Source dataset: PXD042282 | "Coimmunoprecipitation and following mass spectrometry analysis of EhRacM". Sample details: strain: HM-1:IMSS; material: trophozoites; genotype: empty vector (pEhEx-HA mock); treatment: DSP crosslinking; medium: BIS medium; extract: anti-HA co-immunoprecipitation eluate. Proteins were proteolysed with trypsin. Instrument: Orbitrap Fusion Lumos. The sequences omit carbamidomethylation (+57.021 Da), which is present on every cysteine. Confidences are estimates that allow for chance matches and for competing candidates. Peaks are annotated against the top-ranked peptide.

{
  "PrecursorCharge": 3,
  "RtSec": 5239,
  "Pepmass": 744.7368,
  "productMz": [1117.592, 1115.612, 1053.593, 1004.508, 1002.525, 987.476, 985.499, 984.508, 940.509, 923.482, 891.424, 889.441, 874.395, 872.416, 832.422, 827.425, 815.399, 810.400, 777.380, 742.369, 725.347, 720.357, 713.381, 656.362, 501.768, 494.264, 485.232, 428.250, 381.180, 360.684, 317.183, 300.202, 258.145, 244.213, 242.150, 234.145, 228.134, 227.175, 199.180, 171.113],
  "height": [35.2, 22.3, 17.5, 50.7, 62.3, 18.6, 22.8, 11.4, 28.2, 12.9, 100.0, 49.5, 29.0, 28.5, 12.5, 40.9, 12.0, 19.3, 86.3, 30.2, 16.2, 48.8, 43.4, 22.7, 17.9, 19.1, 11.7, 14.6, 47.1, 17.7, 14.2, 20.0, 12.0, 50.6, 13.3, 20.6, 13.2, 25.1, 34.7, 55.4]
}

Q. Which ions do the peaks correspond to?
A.
234.145,y2
381.180,y3
494.264,y4
720.357,y6
360.684,y6²⁺
777.380,y7
891.424,y8
1004.508,y9
1117.592,y10
171.113,b2
242.150,b3
485.232,b5
742.369,b8
889.441,b9
1002.525,b10
1115.612,b11
317.183,y3-CH4SO
656.362,y6-CH4SO
713.381,y7-CH4SO
827.425,y8-CH4SO
874.395,y8-NH3
940.509,y9-CH4SO
987.476,y9-NH3
1053.593,y10-CH4SO
725.347,b8-NH3
872.416,b9-NH3
984.508,b10-H2O
985.499,b10-NH3
199.180,internal-LI-CO
227.175,internal-LI
228.134,internal-IN
258.145,internal-TGV

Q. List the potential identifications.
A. AVANETGVFLILINGPEIM[Oxidation]SK
Conf.: 99%

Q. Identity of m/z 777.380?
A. m/z 777.380 corresponds to y7, i.e. the last 7 residues (GPEIMSK), charge 1+.